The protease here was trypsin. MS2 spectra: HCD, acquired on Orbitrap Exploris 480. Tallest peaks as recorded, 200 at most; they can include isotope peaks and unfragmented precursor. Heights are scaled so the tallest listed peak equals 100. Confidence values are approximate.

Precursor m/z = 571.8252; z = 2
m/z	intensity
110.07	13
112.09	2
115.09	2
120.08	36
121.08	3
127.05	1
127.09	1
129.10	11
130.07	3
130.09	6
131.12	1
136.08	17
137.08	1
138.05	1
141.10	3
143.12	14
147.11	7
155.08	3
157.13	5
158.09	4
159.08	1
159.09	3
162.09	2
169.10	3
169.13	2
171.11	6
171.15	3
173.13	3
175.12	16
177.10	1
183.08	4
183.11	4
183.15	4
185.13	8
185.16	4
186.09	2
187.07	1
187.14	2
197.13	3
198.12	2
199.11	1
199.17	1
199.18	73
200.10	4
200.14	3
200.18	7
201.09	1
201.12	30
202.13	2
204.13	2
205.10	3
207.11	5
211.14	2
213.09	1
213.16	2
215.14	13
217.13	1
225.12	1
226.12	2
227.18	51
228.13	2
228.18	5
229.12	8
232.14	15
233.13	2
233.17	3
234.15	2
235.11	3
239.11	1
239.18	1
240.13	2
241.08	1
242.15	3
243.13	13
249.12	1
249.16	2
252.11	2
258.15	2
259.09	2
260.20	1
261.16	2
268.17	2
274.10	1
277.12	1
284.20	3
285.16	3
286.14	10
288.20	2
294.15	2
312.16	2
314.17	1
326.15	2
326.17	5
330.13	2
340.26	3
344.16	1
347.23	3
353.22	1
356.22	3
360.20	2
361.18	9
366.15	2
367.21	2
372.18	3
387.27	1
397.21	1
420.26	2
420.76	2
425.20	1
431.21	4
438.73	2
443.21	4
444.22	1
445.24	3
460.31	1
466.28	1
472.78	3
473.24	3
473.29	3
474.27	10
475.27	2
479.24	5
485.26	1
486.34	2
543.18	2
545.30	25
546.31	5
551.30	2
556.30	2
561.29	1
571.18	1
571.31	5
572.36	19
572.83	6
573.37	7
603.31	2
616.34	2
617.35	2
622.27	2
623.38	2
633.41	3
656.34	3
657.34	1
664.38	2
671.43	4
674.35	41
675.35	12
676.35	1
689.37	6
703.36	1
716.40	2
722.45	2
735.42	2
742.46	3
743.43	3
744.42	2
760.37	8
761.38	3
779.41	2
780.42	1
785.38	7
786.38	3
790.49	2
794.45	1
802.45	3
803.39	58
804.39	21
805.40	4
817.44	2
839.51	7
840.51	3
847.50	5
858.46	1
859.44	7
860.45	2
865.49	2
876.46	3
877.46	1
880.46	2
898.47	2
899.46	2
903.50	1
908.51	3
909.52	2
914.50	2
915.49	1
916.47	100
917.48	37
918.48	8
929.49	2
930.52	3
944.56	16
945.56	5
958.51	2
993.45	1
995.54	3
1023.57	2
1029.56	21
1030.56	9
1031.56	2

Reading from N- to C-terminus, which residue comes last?
Arginine, symbol R.

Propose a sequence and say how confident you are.
ILLEEALEGR
Confidence: 99%

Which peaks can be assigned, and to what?
916.47  y8
199.18  a2
803.39  y7
227.18  b2
674.35  y6
917.48  y8 M+1
545.30  y5
804.39  y7 M+1
1029.56  y9
175.12  y1
232.14  y2
243.13  int LE
215.14  int LE-CO
675.35  y6 M+1
474.27  y4
1030.56  y9 M+1
361.18  y3
185.13  int AL
918.48  y8 M+2
200.18  a2 M+1
785.38  y7-H2O
546.31  y5 M+1
157.13  int AL-CO
228.18  b2 M+1
443.21  int LEEA
158.09  y1-NH3
805.40  y7 M+2
183.08  int EA-H2O
372.18  int LEE
656.34  y6-H2O
340.26  b3
786.38  y7-H2O M+1
356.22  int LLE
112.09  immonium R-NH3
259.09  int EE
1031.56  y9 M+2
898.47  y8-H2O
475.27  y4 M+1
330.13  int EEA
657.34  y6-H2O M+1
485.26  int LLEE
344.16  y3-NH3
187.07  int EG
159.08  int EG-CO
225.12  int LE-H2O
241.08  int EE-H2O
201.09  int EA
314.17  int EAL
676.35  y6 M+2
444.22  int LEEA M+1

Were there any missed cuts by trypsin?
No missed sites.

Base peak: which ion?
The signal at m/z 916.47 corresponds to y8, namely the last 8 residues (LEEALEGR), charge 1+.

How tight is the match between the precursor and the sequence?
The theoretical value, m/z 571.8244, yields a relative error of +1.4 ppm.

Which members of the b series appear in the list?
b2 and b3.